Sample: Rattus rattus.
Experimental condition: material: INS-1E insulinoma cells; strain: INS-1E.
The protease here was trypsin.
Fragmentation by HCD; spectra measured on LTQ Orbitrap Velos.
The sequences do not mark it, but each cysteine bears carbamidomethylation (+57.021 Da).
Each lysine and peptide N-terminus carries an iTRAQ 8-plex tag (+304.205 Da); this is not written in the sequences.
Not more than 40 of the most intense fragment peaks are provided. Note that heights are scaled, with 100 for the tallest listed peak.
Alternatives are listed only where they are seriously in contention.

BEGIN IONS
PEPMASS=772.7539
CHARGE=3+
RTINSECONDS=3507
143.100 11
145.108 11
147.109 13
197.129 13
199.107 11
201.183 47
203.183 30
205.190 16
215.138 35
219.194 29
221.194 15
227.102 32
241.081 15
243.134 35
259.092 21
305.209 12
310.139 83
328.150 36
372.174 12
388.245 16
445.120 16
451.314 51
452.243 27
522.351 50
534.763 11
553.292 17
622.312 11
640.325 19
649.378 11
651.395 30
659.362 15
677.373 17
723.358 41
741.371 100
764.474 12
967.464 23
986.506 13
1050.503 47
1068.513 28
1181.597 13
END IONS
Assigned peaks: 197.129 internal TL-18 | 199.107 internal TP | 215.138 internal TL | 227.102 internal PE | 241.081 internal EE-18 | 243.134 internal LE | 259.092 internal EE | 305.209 cleaved tag | 310.139 internal TPE-18 | 328.150 internal TPE | 372.174 internal LEE | 451.314 y1 | 452.243 b1 | 522.351 y2 | 553.292 b2 | 622.312 b3-18 | 640.325 b3 | 651.395 y3 | 677.373 b4-64 | 723.358 b4-18 | 741.371 b4 | 764.474 y4 | 967.464 b6 | 1050.503 b7-18 | 1068.513 b7 | 1181.597 b8
Shortlist:
#1 M(ox)TSTPETLLEEIEAK: 0.99
PTMs: oxidation on M1; Molecular formula: C86[13C]14H170N22[15N]2O35S; Monoisotopic mass: 2315.2392 Da; Error: +0.3 ppm; Backbone bonds with an ion: 11 of 14; Order not fixed by the main ion series: P5-E6, L9-E11